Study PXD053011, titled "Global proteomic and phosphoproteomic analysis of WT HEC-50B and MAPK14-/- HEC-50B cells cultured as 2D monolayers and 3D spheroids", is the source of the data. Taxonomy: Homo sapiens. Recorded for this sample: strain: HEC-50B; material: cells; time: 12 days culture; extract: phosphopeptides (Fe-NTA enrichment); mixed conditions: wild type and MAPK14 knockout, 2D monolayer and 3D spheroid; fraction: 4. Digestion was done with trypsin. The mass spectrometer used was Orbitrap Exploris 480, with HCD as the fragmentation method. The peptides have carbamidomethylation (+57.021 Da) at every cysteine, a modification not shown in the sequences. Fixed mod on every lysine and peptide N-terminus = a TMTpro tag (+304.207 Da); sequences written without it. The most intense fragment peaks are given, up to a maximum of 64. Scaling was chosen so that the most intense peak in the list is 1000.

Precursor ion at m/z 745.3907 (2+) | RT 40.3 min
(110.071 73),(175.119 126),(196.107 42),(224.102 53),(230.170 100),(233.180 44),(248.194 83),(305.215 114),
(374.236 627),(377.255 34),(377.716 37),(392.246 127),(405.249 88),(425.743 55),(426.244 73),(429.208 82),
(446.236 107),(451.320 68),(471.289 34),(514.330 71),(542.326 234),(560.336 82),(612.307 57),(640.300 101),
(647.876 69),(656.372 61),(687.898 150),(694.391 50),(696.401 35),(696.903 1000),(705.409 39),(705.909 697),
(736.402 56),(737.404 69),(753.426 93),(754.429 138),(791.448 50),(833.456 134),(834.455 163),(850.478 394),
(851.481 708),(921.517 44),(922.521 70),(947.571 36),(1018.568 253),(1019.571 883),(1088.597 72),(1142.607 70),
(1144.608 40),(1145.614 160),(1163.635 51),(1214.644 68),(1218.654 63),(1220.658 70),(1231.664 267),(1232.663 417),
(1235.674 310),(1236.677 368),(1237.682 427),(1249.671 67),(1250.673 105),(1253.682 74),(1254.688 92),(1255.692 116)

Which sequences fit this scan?
S[Phospho]PAPPPLPSSR, probability 0.99

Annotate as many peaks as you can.
y1+ (175.119), whole tag (305.215), y8++ (425.743), y4-NH3+ (429.208), y4+ (446.236), b2-H3PO4+ (471.289), b3-H3PO4+ (542.326), a3+ (612.307), b3+ (640.300), y6+ (656.372), prec-H3PO4++ (696.401), y7-NH3+ (736.402), y7+ (753.426), y8-NH3+ (833.456), y8+ (850.478), y9+ (921.517), y10+ (1018.568)

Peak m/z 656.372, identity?
m/z 656.372 is labelled y6+, which refers to the last 6 residues (PLPSSR), charge 1+.

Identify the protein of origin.
BAR/IMD domain-containing adapter protein 2-like 2 (BAIAP2L2, Q6UXY1), residues 465 to 475.

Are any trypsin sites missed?
None.

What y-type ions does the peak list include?
y1, y4, y6, y7, y8, y9 and y10.